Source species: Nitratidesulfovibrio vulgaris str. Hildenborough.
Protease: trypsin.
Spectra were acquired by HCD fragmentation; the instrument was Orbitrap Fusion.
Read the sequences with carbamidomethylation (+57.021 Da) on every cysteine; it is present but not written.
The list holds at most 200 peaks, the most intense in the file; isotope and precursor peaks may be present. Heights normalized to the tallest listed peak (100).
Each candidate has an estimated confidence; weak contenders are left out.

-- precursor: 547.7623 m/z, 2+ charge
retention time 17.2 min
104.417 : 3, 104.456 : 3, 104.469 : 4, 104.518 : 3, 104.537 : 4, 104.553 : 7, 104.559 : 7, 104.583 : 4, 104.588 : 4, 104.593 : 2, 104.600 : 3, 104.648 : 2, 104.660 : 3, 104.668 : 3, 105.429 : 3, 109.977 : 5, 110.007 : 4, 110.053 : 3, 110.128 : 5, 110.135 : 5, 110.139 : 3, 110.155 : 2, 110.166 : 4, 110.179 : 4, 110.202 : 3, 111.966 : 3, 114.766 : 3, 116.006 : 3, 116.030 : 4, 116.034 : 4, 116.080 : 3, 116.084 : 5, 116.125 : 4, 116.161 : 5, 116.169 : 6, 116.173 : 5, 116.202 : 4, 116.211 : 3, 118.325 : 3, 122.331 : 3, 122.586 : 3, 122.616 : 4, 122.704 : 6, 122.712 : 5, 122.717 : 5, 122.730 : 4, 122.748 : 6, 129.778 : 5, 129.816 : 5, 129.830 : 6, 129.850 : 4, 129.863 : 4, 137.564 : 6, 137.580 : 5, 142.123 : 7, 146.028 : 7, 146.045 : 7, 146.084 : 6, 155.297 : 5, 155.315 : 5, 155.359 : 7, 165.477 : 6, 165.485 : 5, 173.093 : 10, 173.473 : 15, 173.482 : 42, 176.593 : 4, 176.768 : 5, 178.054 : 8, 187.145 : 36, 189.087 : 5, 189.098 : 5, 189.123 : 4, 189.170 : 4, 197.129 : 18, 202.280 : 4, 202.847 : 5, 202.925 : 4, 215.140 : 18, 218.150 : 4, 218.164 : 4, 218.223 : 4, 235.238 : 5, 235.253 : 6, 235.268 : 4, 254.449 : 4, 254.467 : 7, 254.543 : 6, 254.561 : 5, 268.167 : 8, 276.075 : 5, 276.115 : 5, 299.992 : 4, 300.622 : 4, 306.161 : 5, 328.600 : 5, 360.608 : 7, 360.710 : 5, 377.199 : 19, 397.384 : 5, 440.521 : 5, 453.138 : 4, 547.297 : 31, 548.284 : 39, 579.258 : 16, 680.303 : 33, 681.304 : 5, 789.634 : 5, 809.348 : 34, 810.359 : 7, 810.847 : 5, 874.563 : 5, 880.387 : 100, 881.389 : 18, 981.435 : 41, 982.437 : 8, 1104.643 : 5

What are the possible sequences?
{"ITAETSDAMR": "99%"}

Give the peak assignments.
| m/z | ion |
|---|---|
| 880.387 | y8 |
| 981.435 | y9 |
| 187.145 | a2 |
| 809.348 | y7 |
| 680.303 | y6 |
| 377.199 | y3 |
| 881.389 | y8 13C |
| 197.129 | b2-18 |
| 215.140 | b2 |
| 579.258 | y5 |
| 173.093 | internal TA |
| 982.437 | y9 13C |
| 268.167 | b3-18 |
| 810.359 | y7 13C |
| 189.087 | internal TS |
| 681.304 | y6 13C |
| 306.161 | y2 |

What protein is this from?
Methyl-accepting chemotaxis protein (DVU_1857, Q72AY3), residues 658 to 667.

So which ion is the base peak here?
The ion y8 accounts for m/z 880.387: the last 8 residues (AETSDAMR), charge 1+.

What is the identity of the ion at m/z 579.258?
For m/z 579.258, the assignment is y5: the last 5 residues (SDAMR), charge 1+.

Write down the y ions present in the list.
y2, y3, y5, y6, y7, y8 and y9.